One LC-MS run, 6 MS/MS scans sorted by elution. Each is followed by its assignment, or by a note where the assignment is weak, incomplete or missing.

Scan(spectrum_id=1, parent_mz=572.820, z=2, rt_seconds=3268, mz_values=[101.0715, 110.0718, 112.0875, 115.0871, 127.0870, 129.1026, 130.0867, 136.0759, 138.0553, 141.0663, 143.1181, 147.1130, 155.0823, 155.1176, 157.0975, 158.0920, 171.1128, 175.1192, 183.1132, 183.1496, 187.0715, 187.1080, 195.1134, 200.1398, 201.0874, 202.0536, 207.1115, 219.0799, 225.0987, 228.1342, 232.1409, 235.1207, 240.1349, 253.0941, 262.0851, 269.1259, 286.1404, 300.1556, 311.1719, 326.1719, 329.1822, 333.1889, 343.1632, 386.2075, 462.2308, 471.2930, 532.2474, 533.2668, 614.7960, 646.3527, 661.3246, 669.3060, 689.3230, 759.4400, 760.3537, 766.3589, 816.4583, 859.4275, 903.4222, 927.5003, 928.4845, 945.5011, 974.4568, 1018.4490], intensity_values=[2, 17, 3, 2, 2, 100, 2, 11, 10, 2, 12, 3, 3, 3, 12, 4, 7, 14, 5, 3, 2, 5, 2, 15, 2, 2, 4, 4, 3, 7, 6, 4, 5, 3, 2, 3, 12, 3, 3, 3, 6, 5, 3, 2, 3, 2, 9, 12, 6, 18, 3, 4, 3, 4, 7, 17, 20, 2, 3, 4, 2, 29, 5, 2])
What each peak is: {"175.1192": "y1 +R", "333.1889": "y3 +AS", "462.2308": "y4 +E", "533.2668": "y5 +A", "646.3527": "y6 +L", "759.4400": "y7 +I", "816.4583": "y8 +G", "945.5011": "y9 +E", "200.1398": "b2 +AK", "329.1822": "b3 +E", "386.2075": "b4 +G", "158.0920": "y1-NH3", "183.1132": "b2-NH3", "311.1719": "b3-H2O", "300.1556": "int EGI", "112.0875": "immonium R-NH3"}
Leading candidate: AKEGILAEASR, 0.99
Modified residues: none
Chemical formula: C48H85N15O17
Monoisotopic mass: 1143.6248 Da
Share of listed intensity explained: 31%
Source protein: DNA-directed RNA polymerase subunit beta' (rpoC, Q7WRD8)
Residues whose order the peaks leave open: A1-K2, A9-S10
Likely co-fragmented peptide: GVAM(ox)NPIDHPHGGGEGR (3+, m/z 572.93): b2 157.0975, b3 228.1342, y2 232.1409, y6 532.2474, y7 669.3060, y8 766.3589, y9 903.4222, y10 1018.4490

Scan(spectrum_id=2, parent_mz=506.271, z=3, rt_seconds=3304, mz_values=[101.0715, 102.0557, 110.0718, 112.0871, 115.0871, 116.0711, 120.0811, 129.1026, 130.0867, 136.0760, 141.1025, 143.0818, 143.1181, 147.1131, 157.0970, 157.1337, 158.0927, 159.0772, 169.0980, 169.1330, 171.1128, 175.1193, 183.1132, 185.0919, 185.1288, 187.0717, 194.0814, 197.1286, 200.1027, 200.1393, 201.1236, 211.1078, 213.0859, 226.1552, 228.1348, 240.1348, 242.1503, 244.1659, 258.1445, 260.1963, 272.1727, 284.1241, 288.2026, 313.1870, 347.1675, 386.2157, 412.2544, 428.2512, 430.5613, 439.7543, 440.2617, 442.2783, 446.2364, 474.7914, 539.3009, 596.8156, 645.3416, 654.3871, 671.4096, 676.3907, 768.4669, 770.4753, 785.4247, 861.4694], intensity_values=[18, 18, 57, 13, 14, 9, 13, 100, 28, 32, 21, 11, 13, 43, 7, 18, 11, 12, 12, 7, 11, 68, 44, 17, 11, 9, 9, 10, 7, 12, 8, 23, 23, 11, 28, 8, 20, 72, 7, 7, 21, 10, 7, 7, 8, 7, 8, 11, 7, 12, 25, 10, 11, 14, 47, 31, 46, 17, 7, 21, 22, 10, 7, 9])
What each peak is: {"175.1193": "y1 +R", "440.2617": "y4 +PPA", "439.7543": "y8 2+", "539.3009": "y10 2+ +AQ", "596.8156": "y11 2+ +D", "645.3416": "y12 2+ +P", "430.5613": "y12 3+", "228.1348": "b2 +LN", "158.0927": "y1-NH3", "676.3907": "y6-NH3", "861.4694": "y8-NH3", "211.1078": "b2-NH3", "200.1393": "a2", "284.1241": "int PDA", "101.0715": "immonium Q", "112.0871": "immonium R-NH3"}
Leading candidate: LNPDAQGQPRPPAR, 0.90
Modified residues: none
Chemical formula: C64H105N23O20
Monoisotopic mass: 1515.7906 Da
Share of listed intensity explained: 31%
Source protein: Putative 3-methyladenine DNA glycosylase (L490_3265, A0ABR4RIR7)
Residues whose order the peaks leave open: L1-N2, A5-Q6, G7-R10, P11-A13

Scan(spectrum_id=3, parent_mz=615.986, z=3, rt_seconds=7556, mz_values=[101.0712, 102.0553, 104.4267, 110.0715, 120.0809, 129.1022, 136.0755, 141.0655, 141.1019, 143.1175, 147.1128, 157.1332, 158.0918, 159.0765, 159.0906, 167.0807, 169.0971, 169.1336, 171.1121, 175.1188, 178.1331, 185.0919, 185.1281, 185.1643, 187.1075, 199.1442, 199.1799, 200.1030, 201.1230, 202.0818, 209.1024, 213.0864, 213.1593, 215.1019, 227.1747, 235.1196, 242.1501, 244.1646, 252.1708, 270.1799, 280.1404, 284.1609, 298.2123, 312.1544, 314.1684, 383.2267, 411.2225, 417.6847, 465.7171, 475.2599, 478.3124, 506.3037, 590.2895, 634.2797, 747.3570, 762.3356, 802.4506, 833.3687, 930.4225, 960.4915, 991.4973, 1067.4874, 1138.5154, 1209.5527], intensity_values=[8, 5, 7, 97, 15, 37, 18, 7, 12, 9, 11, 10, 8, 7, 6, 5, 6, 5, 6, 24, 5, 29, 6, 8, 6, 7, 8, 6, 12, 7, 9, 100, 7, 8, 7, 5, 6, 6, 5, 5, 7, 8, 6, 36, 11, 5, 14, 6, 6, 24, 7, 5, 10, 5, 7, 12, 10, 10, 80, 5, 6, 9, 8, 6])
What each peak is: {"175.1188": "y1 +R", "242.1501": "b3 +AGI", "158.0918": "y1-NH3", "101.0712": "a2", "120.0809": "immonium F"}
Leading candidate: AGIIAIGLAM(ox)TAFM(ox)FMR, 0.25 or AGIIAIGLAMTAFM(ox)FM(ox)R, 0.20 or AGIIAIGLAM(ox)TAFMFM(ox)R, 0.10

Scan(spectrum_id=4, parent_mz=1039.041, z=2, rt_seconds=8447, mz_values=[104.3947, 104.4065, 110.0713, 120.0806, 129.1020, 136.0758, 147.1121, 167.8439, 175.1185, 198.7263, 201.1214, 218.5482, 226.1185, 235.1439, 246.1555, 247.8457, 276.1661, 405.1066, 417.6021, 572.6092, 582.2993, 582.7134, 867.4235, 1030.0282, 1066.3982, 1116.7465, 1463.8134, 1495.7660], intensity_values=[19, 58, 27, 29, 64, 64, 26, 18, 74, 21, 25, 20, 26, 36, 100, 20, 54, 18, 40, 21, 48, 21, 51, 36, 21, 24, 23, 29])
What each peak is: {"175.1185": "y1 +R", "246.1555": "y2 +A", "1495.7660": "y14", "582.2993": "b5", "867.4235": "b8 +GLD", "1030.0282": "p-H2O 2+", "110.0713": "immonium H"}
Leading candidate: RPNVDGLDLHNTSLALDAR, 0.60

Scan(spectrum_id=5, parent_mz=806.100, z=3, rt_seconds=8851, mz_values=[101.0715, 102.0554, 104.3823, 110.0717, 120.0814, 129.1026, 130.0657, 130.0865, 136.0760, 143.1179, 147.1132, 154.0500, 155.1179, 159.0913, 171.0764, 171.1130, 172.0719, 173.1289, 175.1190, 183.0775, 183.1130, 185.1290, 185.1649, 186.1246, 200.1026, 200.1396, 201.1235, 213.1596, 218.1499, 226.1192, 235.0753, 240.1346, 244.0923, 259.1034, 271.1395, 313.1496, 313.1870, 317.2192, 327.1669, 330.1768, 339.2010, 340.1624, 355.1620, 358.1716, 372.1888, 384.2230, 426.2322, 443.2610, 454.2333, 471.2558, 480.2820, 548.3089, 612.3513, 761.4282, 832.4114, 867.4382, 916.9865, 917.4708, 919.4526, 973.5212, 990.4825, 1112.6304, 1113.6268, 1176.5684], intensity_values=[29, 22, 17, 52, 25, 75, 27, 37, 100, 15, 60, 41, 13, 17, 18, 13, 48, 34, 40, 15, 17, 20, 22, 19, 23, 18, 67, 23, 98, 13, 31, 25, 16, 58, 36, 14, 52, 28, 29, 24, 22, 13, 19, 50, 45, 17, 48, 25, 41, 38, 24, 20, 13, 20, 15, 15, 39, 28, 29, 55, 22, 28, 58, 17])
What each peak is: {"147.1132": "y1 +K", "218.1499": "y2 +A", "317.2192": "y3 +V", "480.2820": "y4 +Y", "867.4382": "y17 2+", "916.9865": "y18 2+ +V", "973.5212": "y19 2+ +I", "201.1235": "b2 +LS", "372.1888": "b4 +GN", "471.2558": "b5 +V", "129.1026": "y1-H2O", "130.0865": "y1-NH3", "200.1396": "y2-H2O", "183.1130": "b2-H2O", "240.1346": "b3-H2O", "355.1620": "b4-NH3", "454.2333": "b5-NH3", "173.1289": "a2", "443.2610": "a5", "226.1192": "int PGA", "259.1034": "int SGN", "271.1395": "int GNV", "340.1624": "int PGAGG", "358.1716": "int SGNV", "384.2230": "int GNVI", "102.0554": "immonium E", "136.0760": "immonium Y"}
Leading candidate: LSGNVIVENRPGAGGLTATEYVAK, 0.90
Modified residues: none
Chemical formula: C105H174N30O35
Monoisotopic mass: 2415.2758 Da
Share of listed intensity explained: 53%
Source protein: Tripartite tricarboxylate transporter family receptor (L490_1326, A0ABR4R8C6)
Residues whose order the peaks leave open: L1-S2, G3-N4, E8-E20

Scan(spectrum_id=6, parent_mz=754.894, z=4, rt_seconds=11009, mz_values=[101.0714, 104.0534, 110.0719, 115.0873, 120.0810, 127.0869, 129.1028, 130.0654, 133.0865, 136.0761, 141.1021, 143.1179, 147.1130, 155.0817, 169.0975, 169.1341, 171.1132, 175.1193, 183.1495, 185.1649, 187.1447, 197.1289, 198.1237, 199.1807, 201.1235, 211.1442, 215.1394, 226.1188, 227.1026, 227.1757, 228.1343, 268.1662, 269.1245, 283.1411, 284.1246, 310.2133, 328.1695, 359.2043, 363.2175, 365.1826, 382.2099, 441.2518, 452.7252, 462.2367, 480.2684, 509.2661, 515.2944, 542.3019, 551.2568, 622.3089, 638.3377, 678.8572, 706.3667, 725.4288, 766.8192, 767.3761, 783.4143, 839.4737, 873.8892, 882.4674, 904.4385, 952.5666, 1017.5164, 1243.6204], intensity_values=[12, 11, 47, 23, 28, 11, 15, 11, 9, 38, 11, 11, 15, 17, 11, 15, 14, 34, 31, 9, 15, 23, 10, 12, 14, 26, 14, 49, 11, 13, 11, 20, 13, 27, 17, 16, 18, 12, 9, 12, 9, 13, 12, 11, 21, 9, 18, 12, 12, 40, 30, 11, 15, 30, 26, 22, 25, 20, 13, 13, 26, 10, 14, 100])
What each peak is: {"175.1193": "y1 +R", "480.2684": "y4 +PHA", "638.3377": "y6 +SA", "767.3761": "y7 +E", "904.4385": "y8 +H", "452.7252": "y8 2+", "1017.5164": "y9 +I", "509.2661": "y9 2+", "1243.6204": "y11 +PE", "622.3089": "y11 2+", "678.8572": "y12 2+ +I", "706.3667": "y20 3+", "328.1695": "b3 +MPV", "441.2518": "b4 +I", "542.3019": "b5 +T", "783.4143": "b8-H2O", "268.1662": "int GPL", "269.1245": "int GPN", "283.1411": "int PQG", "310.2133": "int PVI", "382.2099": "int VPQG", "551.2568": "int PQGPNG", "101.0714": "immonium Q", "104.0534": "immonium M", "110.0719": "immonium H"}
Leading candidate: MPVITTASVPQGPNGPLIPEIHESAPHAR, 0.90
Modified residues: none
Chemical formula: C133H214N38O40S
Monoisotopic mass: 3015.5600 Da
Share of listed intensity explained: 46%
Source protein: Probable hydrolase (BB0975, A0A0H3LJQ2)
Residues whose order the peaks leave open: M1-V3, T6-V9, P10-L17, P19-E20, S24-A25, P26-A28

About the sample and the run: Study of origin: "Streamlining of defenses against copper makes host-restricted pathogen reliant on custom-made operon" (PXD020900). The sample comes from Bordetella bronchiseptica. French press lysis; ultracentrifugation into soluble and insoluble fractions; short SDS-PAGE stacking, one gel slice per sample, in-gel trypsin digestion; nanoLC C18 500 mm, 170 min gradient; Q Exactive HCD top-15 DDA. Conditions of this sample: material: cells; medium: Stainer-Scholte medium. Enzymatic digestion was performed using trypsin. Instrument | Q Exactive.